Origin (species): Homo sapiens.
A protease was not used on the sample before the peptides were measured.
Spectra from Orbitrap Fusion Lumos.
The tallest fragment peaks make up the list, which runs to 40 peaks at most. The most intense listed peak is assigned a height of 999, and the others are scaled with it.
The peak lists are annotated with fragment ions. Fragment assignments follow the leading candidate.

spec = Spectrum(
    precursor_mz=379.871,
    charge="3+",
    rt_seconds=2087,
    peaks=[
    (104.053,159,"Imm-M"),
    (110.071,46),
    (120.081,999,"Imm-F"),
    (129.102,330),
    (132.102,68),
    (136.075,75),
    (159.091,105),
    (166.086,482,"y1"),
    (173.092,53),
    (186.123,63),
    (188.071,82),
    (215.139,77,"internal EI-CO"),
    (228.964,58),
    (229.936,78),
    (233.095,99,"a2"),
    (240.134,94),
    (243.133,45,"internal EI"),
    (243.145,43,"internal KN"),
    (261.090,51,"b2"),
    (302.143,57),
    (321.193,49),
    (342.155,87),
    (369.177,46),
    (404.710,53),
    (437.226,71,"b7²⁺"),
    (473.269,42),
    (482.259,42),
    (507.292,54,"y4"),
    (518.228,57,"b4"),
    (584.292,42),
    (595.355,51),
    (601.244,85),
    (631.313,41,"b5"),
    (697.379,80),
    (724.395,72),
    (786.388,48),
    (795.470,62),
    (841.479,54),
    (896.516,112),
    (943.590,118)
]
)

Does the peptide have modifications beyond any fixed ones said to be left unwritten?
No, none.

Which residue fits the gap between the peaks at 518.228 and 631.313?
It works out to 113.085, which fits leucine or isoleucine (L/I) (residue mass 113.084).

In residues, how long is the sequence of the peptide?
It has 9 residues.

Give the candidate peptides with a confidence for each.
#1 MEKEIKNVF [99%]

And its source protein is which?
Sentrin-specific protease 1 (SENP1, Q9P0U3), residues 427 to 435.

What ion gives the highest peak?
The peak at m/z 120.081 is Imm-F: the immonium ion of phenylalanine.

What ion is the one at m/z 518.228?
The annotation at m/z 518.228 is b4, which stands for the first 4 residues (MEKE), charge 1+.